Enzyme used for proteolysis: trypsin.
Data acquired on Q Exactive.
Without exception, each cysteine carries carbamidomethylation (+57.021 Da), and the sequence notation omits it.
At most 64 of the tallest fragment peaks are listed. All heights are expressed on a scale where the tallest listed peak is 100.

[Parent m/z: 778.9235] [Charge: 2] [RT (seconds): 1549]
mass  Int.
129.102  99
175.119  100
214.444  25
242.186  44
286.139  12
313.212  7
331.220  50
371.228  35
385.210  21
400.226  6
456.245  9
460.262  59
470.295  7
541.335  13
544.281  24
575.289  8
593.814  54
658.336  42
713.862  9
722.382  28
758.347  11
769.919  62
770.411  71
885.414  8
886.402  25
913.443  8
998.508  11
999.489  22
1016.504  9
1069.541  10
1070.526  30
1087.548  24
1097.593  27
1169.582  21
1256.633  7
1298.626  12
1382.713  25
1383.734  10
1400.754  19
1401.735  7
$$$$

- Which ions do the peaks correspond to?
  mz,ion
175.119,y1 +R
331.220,y2 +R
460.262,y3 +E
575.289,y4 +D
1016.504,y8
1087.548,y9 +A
544.281,y9++
593.814,y10++ +V
658.336,y11++ +E
722.382,y12++ +K
242.186,b2 +LK
371.228,b3 +E
470.295,b4 +V
541.335,b5 +A
1097.593,b10
1382.713,b12 +ER
313.212,y2-H2O
758.347,y6-NH3
885.414,y7-H2O
886.402,y7-NH3
998.508,y8-H2O
999.489,y8-NH3
1069.541,y9-H2O
1070.526,y9-NH3
1169.582,y10-NH3
1298.626,y11-NH3
713.862,y12-NH3++
769.919,precursor-H2O++
770.411,precursor-NH3++

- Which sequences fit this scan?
  LKEVALQAEDERR
How sure: very high, 99%

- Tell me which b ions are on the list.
  b2, b3, b4, b5, b10 and b12.